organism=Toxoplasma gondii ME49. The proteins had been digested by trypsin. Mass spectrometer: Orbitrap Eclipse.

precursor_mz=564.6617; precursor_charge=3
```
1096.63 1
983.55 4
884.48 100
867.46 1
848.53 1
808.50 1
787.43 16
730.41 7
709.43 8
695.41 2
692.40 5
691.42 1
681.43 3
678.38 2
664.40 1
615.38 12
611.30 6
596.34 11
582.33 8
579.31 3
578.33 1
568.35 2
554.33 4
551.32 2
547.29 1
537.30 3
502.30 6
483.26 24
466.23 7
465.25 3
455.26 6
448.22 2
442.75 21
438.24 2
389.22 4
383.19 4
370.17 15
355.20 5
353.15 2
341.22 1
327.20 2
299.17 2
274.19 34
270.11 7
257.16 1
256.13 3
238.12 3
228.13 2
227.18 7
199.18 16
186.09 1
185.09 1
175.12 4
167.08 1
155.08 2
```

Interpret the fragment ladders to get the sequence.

Precursor m/z = 564.6617, charge = 3+, neutral mass = 1690.963 Da.

y ladder from the C-terminus, baseline water + proton = 19.018:
y1 175.12: +156.10 = R
y2 274.19: +99.07 = V
y3 389.22: +115.03 = D
y4 502.30: +113.08 = L/I
y5 615.38: +113.08 = L/I
y6 730.41: +115.03 = D
y7 787.43: +57.02 = G
y8 884.48: +97.05 = P
y9 983.55: +99.07 = V
y10 1096.63: +113.08 = L/I
Difference between MH+ and the last y ion: 595.34 = an unassigned stretch

b series from the N-terminal end, starting value H+ (1.007):
b2 227.18: +226.17 = tentatively L/I + L/I
b? 596.34: +369.16 = an unassigned stretch
b? 709.43: +113.09 = L/I
b? 808.50: +99.07 = V

Partial sequence: [226.17][369.16]LVPGDLLDVR. Read L as L or I.

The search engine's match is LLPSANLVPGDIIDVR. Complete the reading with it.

- LL: calculated 226.168, observed 226.17
- PSAN: calculated 369.165, observed 369.16
Peptide mass: 1690.962 Da (calculated).

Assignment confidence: 0.99
Fragment matches:
| m/z | ion |
|---|---|
| 884.48 | y8 |
| 274.19 | y2 |
| 483.26 | int PSANL |
| 442.75 | y8^2+ |
| 199.18 | a2 |
| 787.43 | y7 |
| 370.17 | int PSAN |
| 615.38 | y5 |
| 596.34 | b6 |
| 582.33 | int PSANLV |
| 709.43 | b7 |
| 270.11 | int PGD |
| 730.41 | y6 |
| 227.18 | b2 |
| 502.30 | y4 |
| 611.30 | int PGDIID |
| 692.40 | b7-17 |
| 175.12 | y1 |
| 983.55 | y9 |
| 383.19 | int PGDI |
| 389.22 | y3 |
| 579.31 | b6-17 |
| 238.12 | int PSA-18 |
| 256.13 | int PSA |
| 681.43 | a7 |
| 568.35 | a6 |
| 327.20 | int NLV |
| 228.13 | int NL |
| 155.08 | int PG |
| 299.17 | int ANL |
| 808.50 | b8 |
| 167.08 | int PS-18 |
| 691.42 | b7-18 |
| 578.33 | b6-18 |
| 867.46 | y8-17 |
| 185.09 | int PS |
| 1096.63 | y10 |
| 186.09 | int AN |
| 257.16 | y2-17 |